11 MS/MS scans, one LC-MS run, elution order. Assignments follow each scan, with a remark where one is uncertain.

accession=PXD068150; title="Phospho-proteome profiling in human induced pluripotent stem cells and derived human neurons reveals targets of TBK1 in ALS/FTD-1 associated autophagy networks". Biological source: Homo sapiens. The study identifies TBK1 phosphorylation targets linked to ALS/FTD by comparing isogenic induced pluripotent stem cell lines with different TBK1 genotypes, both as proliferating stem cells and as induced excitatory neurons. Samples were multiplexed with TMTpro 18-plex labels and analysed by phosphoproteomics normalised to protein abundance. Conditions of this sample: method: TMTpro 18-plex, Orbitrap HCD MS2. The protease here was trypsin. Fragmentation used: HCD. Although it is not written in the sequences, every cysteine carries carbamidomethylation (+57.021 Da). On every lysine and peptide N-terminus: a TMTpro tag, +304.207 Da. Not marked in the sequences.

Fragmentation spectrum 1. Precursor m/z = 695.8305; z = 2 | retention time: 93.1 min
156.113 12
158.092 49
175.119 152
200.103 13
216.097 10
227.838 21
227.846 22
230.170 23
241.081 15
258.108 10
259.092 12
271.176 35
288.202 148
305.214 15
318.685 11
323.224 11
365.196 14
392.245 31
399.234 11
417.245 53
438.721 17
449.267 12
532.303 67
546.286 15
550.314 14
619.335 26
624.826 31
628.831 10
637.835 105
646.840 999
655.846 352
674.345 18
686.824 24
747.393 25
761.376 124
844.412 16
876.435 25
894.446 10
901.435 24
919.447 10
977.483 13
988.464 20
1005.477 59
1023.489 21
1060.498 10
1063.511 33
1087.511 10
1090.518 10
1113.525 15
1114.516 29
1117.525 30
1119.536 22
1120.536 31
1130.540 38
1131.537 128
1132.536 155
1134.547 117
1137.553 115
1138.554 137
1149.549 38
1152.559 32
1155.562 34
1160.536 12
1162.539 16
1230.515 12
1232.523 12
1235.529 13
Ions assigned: 175.119 is y1, 288.202 is y2, 417.245 is y3, 546.286 is y4, 674.345 is y5, 761.376 is y6, 392.245 is b1, 449.267 is b2, 158.092 is y1-NH3, 271.176 is y2-NH3, 399.234 is y3-H2O, 844.412 is y7-H3PO4, 901.435 is y8-H3PO4, 532.303 is b3-H3PO4, 619.335 is b4-H3PO4, 747.393 is b5-H3PO4, 876.435 is b6-H3PO4, 1005.477 is b7-H3PO4, 646.840 is precursor-H3PO4(2+), 686.824 is precursor-H2O(2+), 216.097 is int. SQ, 241.081 is int. EE-H2O, 258.108 is int. QE, 259.092 is int. EE, 305.214 is cleaved tag
Interpretation: SGT[Phospho]SQEELR
Probability: 70%
Also possible: SGTS[Phospho]QEELR 25%
The site of the modification is ambiguous.

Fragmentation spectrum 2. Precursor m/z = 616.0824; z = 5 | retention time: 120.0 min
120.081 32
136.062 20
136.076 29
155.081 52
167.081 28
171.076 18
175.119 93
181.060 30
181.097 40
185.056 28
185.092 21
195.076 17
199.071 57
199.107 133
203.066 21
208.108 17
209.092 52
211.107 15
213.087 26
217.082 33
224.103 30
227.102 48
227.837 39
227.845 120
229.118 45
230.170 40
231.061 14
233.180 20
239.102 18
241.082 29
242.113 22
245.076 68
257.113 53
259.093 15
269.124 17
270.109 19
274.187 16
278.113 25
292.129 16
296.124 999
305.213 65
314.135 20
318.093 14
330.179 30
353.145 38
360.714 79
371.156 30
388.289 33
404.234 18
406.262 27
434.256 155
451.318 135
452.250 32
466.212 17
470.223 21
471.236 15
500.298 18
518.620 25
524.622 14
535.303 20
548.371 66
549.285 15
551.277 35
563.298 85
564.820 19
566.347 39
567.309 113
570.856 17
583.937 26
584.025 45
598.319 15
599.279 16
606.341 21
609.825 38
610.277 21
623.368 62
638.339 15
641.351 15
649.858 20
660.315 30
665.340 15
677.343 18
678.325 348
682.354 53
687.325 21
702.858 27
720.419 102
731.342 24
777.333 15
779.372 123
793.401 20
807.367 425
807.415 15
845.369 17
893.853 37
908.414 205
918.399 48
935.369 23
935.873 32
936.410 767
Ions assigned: 451.318 is y1, 566.347 is y2, 623.368 is y3, 720.419 is y4, 360.714 is y4(2+), 434.256 is b1, 563.298 is b2, 678.325 is b3, 807.367 is b4, 606.341 is y3-NH3, 660.315 is b3-H2O, 935.369 is b13-H2O(2+), 406.262 is a1, 535.303 is a2, 779.372 is a4, 224.103 is int. PGS-H2O, 242.113 is int. PGS, 270.109 is int. PGD, 371.156 is int. PGSE, 470.223 is int. PGSEV, 599.279 is int. PEERS, 305.213 is cleaved tag, 935.873 is b13-H2O(2+) iso1
Interpretation: EEDEPEERSGDET[Phospho]PGSEVPGDK
Probability: 45%
Also possible: EEDEPEERS[Phospho]GDETPGSEVPGDK 20%; EEDEPEERSGDETPGS[Phospho]EVPGDK 20%
The site of the modification is ambiguous.

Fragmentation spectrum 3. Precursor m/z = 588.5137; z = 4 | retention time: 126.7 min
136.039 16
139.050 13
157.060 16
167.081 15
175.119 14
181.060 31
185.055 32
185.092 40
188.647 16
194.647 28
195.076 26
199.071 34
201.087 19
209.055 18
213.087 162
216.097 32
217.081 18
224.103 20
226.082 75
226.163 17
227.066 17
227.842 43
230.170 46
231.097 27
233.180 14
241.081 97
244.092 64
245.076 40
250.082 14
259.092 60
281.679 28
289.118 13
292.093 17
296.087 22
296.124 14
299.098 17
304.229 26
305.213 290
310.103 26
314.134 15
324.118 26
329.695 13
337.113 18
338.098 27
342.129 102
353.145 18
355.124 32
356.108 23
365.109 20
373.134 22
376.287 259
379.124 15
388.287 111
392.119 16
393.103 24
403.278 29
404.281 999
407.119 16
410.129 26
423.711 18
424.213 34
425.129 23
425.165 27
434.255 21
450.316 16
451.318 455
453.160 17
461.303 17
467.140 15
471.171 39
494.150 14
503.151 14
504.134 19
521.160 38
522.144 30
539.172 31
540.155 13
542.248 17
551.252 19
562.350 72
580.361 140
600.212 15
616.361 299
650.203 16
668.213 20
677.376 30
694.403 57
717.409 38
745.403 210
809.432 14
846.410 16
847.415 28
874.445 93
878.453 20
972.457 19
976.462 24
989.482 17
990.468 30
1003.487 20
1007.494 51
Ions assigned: 451.318 is y1, 226.163 is y1(2+), 580.361 is y2, 694.403 is y3, 809.432 is y4, 404.281 is b1, 616.361 is b3, 745.403 is b4, 874.445 is b5, 1003.487 is b6, 562.350 is y2-H2O, 281.679 is y2-H2O(2+), 677.376 is y3-NH3, 878.453 is y5-H3PO4, 1007.494 is y6-H3PO4, 376.287 is a1, 717.409 is a4, 185.092 is int. PD-CO, 213.087 is int. PD, 216.097 is int. EN-CO, 217.081 is int. DE-CO, 226.082 is int. EN-H2O, 227.066 is int. DE-H2O, 231.097 is int. EE-CO, 241.081 is int. EE-H2O, 244.092 is int. EN, 245.076 is int. DE, 259.092 is int. EE, 324.118 is int. PDE-H2O, 342.129 is int. PDE, 355.124 is int. EEN-H2O, 373.134 is int. EEN, 471.171 is int. PDEE, 600.212 is int. PDEEE, 305.213 is cleaved tag
Interpretation: VPDEEENEES[Phospho]DNEK
Probability: 99%
PTMs: phosphorylation on S10

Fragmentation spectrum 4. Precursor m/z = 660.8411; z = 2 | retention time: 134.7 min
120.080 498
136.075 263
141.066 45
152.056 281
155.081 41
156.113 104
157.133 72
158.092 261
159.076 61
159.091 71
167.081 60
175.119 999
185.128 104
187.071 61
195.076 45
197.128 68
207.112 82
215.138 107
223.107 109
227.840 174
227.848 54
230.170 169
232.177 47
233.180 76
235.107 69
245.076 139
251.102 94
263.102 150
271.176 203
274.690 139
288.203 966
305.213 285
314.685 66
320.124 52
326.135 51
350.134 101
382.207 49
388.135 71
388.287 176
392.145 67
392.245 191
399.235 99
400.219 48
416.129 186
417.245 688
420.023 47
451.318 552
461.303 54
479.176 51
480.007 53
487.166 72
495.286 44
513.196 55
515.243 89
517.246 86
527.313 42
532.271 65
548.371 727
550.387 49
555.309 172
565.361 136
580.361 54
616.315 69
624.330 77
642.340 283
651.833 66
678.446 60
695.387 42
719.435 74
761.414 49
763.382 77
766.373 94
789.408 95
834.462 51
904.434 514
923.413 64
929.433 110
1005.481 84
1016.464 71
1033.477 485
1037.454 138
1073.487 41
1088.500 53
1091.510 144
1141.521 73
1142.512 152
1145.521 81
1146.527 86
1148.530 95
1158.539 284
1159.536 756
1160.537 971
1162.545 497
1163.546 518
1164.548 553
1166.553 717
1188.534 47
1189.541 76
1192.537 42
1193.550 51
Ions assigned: 175.119 is y1, 288.203 is y2, 417.245 is y3, 532.271 is y4, 766.373 is y6, 929.433 is y7, 392.245 is b1, 555.309 is b2, 642.340 is b3, 789.408 is b4, 904.434 is b5, 1033.477 is b6, 158.092 is y1-NH3, 271.176 is y2-NH3, 399.235 is y3-H2O, 400.219 is y3-NH3, 515.243 is y4-NH3, 624.330 is b3-H2O, 527.313 is a2, 761.414 is a4, 1005.481 is a6, 651.833 is precursor-H2O(2+), 350.134 is int. SFD, 392.145 is int. FDE, 479.176 is int. SFDE, 513.196 is int. YSFD, 120.080 is immonium F, 136.075 is immonium Y, 305.213 is cleaved tag
Interpretation: SYSFDEIR
Probability: 99%
PTMs: only the fixed ones

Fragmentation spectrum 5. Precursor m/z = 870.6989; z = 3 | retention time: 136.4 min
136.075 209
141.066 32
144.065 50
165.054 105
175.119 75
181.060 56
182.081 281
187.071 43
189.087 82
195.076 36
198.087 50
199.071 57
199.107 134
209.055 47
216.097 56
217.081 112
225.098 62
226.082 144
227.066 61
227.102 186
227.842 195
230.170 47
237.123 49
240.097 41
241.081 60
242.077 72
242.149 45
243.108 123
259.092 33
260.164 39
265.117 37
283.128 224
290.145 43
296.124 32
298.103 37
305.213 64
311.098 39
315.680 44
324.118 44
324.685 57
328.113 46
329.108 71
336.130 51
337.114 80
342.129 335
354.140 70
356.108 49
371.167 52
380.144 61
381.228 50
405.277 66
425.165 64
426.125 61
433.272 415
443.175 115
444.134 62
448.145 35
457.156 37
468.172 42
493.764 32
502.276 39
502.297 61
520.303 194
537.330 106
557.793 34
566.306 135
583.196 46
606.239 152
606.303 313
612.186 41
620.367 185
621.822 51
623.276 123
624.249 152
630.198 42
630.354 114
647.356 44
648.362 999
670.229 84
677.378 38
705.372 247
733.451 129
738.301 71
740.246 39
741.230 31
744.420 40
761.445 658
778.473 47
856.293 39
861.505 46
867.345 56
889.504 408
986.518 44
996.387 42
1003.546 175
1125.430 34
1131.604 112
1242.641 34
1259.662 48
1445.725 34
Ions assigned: 182.081 is y1, 283.128 is y2, 624.249 is y5, 433.272 is b1, 520.303 is b2, 648.362 is b3, 761.445 is b4, 889.504 is b5, 1003.546 is b6, 1131.604 is b7, 1259.662 is b8, 1445.725 is b10, 265.117 is y2-H2O, 380.144 is y3-H2O, 606.239 is y5-H2O, 502.297 is b2-H2O, 630.354 is b3-H2O, 744.420 is b4-NH3, 986.518 is b6-NH3, 1242.641 is b8-NH3, 405.277 is a1, 620.367 is a3, 733.451 is a4, 861.505 is a5, 187.071 is int. GE, 189.087 is int. DT-CO, 198.087 is int. SQ-H2O, 199.071 is int. DT-H2O, 199.107 is int. PE-CO, 216.097 is int. SQ, 217.081 is int. DT, 227.102 is int. PE, 242.149 is int. QI, 243.108 is int. QN, 324.118 is int. DPE-H2O, 342.129 is int. DPE, 371.167 is int. QNQ, 443.175 is int. PEDT, 457.156 is int. DPED, 136.075 is immonium Y, 305.213 is cleaved tag
Interpretation: QSQIQNQQGEDSGS[Phospho]DPEDTY
Probability: 50%
Also possible: QSQIQNQQGEDS[Phospho]GSDPEDTY 45%
The site of the modification is ambiguous.

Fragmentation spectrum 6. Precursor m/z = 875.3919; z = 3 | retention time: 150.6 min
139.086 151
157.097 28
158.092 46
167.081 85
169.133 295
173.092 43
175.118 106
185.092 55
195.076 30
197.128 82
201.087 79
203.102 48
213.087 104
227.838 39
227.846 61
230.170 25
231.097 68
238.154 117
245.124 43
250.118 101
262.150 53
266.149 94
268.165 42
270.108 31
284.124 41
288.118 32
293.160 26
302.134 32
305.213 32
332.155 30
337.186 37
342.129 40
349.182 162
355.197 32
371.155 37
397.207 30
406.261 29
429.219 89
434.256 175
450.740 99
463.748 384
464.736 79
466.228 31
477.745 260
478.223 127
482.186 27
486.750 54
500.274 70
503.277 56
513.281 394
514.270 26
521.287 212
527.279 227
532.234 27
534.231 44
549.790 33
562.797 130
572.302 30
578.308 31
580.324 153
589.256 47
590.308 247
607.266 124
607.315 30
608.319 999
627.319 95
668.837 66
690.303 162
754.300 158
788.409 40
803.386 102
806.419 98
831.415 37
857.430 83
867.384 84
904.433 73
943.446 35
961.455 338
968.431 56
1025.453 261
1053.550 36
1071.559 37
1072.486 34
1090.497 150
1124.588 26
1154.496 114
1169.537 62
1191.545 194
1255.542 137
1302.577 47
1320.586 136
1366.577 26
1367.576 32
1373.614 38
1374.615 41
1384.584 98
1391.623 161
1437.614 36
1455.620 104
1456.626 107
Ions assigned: 175.118 is y1, 262.150 is y2, 349.182 is y3, 478.223 is y4, 607.266 is y5, 754.300 is y6, 867.384 is y7, 968.431 is y8, 1025.453 is y9, 1154.496 is y10, 1255.542 is y11, 1384.584 is y12, 1455.620 is y13, 434.256 is b1, 521.287 is b2, 608.319 is b3, 806.419 is b5, 1169.537 is b8, 158.092 is y1-NH3, 245.124 is y2-NH3, 332.155 is y3-NH3, 589.256 is y5-H2O, 690.303 is y6-CH4SO, 803.386 is y7-CH4SO, 904.433 is y8-CH4SO, 961.455 is y9-CH4SO, 1090.497 is y10-CH4SO, 1191.545 is y11-CH4SO, 1320.586 is y12-CH4SO, 1366.577 is y12-H2O, 1391.623 is y13-CH4SO, 1437.614 is y13-H2O, 503.277 is b2-H2O, 590.308 is b3-H2O, 788.409 is b5-H2O, 1071.559 is b8-H3PO4, 406.261 is a1, 580.324 is a3, 268.165 is int. PVA, 270.108 is int. TEG-H2O, 284.124 is int. AET-H2O, 288.118 is int. TEG, 302.134 is int. AET, 397.207 is int. PVAE, 305.213 is cleaved tag, 1367.576 is y12-H2O iso1, 1456.626 is y13 iso1
Interpretation: ESSPTS[Phospho]PVAETEGTIM[Oxidation]EESSR
Probability: 98%
PTMs: phosphorylation on S6 and oxidation on M16

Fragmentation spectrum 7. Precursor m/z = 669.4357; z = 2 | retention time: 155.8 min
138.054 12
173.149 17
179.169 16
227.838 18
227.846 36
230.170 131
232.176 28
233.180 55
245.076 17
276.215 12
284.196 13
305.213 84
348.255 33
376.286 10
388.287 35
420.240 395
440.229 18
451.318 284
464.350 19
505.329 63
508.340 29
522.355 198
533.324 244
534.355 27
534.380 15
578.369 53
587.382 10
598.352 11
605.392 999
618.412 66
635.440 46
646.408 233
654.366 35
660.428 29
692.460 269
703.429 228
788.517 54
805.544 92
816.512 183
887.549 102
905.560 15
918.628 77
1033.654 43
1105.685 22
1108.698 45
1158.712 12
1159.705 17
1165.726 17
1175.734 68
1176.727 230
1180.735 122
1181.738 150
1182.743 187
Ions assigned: 451.318 is y1, 522.355 is y2, 635.440 is y3, 692.460 is y4, 805.544 is y5, 918.628 is y6, 420.240 is b1, 533.324 is b2, 646.408 is b3, 703.429 is b4, 816.512 is b5, 887.549 is b6, 788.517 is y5-NH3, 505.329 is a2, 618.412 is a3, 660.428 is precursor-H2O(2+), 284.196 is int. LIG, 305.213 is cleaved tag
Interpretation: DLIGIAK
Probability: 99%
PTMs: only the fixed ones

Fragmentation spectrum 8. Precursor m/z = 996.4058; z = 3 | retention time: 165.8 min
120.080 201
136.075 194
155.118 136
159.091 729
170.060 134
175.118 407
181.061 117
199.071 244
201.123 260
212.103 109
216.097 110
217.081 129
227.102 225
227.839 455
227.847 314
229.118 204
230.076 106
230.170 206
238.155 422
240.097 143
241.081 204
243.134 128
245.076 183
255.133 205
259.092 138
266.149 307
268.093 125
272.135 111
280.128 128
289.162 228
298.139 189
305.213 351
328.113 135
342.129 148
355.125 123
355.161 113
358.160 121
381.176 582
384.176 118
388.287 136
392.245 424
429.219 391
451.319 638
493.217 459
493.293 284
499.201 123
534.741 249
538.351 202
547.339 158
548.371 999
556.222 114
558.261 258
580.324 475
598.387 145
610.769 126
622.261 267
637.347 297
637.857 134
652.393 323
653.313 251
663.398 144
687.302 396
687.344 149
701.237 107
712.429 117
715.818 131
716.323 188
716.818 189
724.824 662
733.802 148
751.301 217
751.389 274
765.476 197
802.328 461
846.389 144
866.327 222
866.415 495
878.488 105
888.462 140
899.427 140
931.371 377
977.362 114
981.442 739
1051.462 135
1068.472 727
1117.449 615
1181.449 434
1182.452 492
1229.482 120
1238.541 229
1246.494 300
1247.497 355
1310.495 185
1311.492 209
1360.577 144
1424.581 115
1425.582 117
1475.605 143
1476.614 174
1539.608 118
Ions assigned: 175.118 is y1, 289.162 is y2, 493.217 is y4, 622.261 is y5, 751.301 is y6, 866.327 is y7, 1181.449 is y9, 1310.495 is y10, 392.245 is b1, 493.293 is b2, 580.324 is b3, 637.347 is b4, 751.389 is b5, 866.415 is b6, 981.442 is b7, 1068.472 is b8, 272.135 is y2-NH3, 429.219 is y4-CH4SO, 558.261 is y5-CH4SO, 687.302 is y6-CH4SO, 802.328 is y7-CH4SO, 931.371 is y8-CH4SO, 977.362 is y8-H2O, 1117.449 is y9-CH4SO, 1246.494 is y10-CH4SO, 1238.541 is b10-H3PO4, 358.160 is int. DLE, 159.091 is immonium W, 305.213 is cleaved tag, 1182.452 is y9 iso1, 1247.497 is y10-CH4SO iso1, 1311.492 is y10 iso1
Interpretation: STSGNDDSTS[Phospho]LDLEWEDEEGM[Oxidation]NR
Probability: 70%
Also possible: STSGNDDST[Phospho]SLDLEWEDEEGM[Oxidation]NR 25%
The site of the modification is ambiguous.

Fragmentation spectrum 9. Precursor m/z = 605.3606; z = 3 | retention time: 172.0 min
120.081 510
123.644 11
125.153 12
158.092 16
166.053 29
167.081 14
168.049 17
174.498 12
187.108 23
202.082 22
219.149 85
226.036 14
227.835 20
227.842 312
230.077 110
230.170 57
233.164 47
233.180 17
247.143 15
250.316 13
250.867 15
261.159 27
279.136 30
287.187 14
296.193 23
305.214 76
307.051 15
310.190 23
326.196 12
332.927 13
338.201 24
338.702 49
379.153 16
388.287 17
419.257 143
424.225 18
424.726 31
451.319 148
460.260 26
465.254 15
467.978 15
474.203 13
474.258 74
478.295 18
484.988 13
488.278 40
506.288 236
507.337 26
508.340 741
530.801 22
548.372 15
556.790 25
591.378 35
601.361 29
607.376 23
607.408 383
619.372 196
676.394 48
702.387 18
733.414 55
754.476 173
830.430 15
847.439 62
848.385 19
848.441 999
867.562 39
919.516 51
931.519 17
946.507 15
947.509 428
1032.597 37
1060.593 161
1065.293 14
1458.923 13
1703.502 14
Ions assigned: 451.319 is y1, 508.340 is y2, 607.408 is y3, 754.476 is y4, 867.562 is y5, 419.257 is b1, 506.288 is b2, 619.372 is b3, 676.394 is b4, 733.414 is b5, 848.441 is b6, 947.509 is b7, 1060.593 is b8, 488.278 is b2-H2O, 601.361 is b3-H2O, 830.430 is b6-H2O, 478.295 is a2, 591.378 is a3, 919.516 is a7, 1032.597 is a8, 219.149 is int. FV-CO, 230.077 is int. GGD, 233.164 is int. LF-CO, 247.143 is int. FV, 261.159 is int. LF, 120.081 is immonium F, 305.214 is cleaved tag
Interpretation: NSLGGDVLFVGK
Probability: 99%
PTMs: only the fixed ones

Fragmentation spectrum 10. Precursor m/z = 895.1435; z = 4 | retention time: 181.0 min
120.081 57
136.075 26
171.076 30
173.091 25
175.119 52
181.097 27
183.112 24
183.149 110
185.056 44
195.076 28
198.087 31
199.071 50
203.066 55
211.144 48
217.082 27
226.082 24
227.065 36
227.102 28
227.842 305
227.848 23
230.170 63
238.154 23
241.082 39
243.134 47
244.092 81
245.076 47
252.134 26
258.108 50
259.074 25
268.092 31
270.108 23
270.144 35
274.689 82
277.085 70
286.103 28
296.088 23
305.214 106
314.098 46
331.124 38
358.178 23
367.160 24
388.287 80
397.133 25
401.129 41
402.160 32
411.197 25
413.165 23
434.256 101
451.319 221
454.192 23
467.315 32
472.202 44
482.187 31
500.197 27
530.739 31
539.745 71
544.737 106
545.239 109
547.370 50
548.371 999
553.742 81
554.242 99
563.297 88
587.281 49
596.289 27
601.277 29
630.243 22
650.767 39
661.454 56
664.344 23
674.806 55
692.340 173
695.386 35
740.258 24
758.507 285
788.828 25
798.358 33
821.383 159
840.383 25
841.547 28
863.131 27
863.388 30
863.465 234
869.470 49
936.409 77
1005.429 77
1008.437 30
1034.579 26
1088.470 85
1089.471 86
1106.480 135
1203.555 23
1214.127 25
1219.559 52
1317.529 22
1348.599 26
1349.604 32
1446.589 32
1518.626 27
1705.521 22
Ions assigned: 451.319 is y1, 548.371 is y2, 274.689 is y2(2+), 661.454 is y3, 758.507 is y4, 1034.579 is y6, 434.256 is b1, 563.297 is b2, 692.340 is b3, 821.383 is b4, 936.409 is b5, 1317.529 is b8, 1446.589 is b9, 841.547 is y5-CH4SO, 1005.429 is b6-H3PO4, 1106.480 is b7-H3PO4, 1219.559 is b8-H3PO4, 1348.599 is b9-H3PO4, 664.344 is a3, 183.149 is int. PL-CO, 185.056 is int. SD-H2O, 199.071 is int. DT-H2O, 203.066 is int. SD, 211.144 is int. PL, 217.082 is int. DT, 227.065 is int. ED-H2O, 243.134 is int. IE, 244.092 is int. DQ, 245.076 is int. ED, 259.074 is int. EM[Oxidation]-H2O, 277.085 is int. EM[Oxidation], 358.178 is int. M[Oxidation]PL, 305.214 is cleaved tag, 1349.604 is b9-H3PO4 iso1
Interpretation: EEEEDS[Phospho]TIEAS[Phospho]DQVSDDTVEM[Oxidation]PLPK
Probability: 40%
Also possible: EEEEDS[Phospho]TIEASDQVS[Phospho]DDTVEM[Oxidation]PLPK 30%; EEEEDS[Phospho]TIEASDQVSDDT[Phospho]VEM[Oxidation]PLPK 15%; EEEEDST[Phospho]IEAS[Phospho]DQVSDDTVEM[Oxidation]PLPK 5%
The site of the modification is ambiguous.

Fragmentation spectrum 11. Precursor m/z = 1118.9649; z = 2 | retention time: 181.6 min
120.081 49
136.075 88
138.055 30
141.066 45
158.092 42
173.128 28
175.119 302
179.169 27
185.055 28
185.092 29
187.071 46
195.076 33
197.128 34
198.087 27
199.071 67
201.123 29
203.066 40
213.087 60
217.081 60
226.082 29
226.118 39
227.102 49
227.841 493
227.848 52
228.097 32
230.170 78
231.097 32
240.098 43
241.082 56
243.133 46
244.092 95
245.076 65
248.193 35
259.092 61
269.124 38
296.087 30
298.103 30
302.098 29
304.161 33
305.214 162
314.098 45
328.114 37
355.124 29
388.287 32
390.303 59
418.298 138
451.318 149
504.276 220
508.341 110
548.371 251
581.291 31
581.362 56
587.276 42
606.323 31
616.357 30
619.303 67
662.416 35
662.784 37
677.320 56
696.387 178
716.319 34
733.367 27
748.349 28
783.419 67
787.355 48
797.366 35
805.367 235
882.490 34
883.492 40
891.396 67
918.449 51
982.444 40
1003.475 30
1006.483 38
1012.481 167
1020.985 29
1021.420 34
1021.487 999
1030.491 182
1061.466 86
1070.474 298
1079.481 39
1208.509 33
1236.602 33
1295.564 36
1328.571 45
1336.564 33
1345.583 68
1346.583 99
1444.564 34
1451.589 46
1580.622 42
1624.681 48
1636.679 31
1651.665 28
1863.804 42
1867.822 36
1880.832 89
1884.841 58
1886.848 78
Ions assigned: 175.119 is y1, 304.161 is y2, 504.276 is y4, 619.303 is y5, 748.349 is y6, 805.367 is y7, 418.298 is b1, 581.362 is b2, 696.387 is b3, 783.419 is b4, 882.490 is b5, 158.092 is y1-NH3, 787.355 is y7-H2O, 390.303 is a1, 302.098 is int. DGE, 136.075 is immonium Y, 305.214 is cleaved tag
Interpretation: LYDSVS[Phospho]S[Phospho]TDGEDSLER
Probability: 50%
Also possible: LYDSVS[Phospho]ST[Phospho]DGEDSLER 25%; LYDSVSS[Phospho]T[Phospho]DGEDSLER 25%
The site of the modification is ambiguous.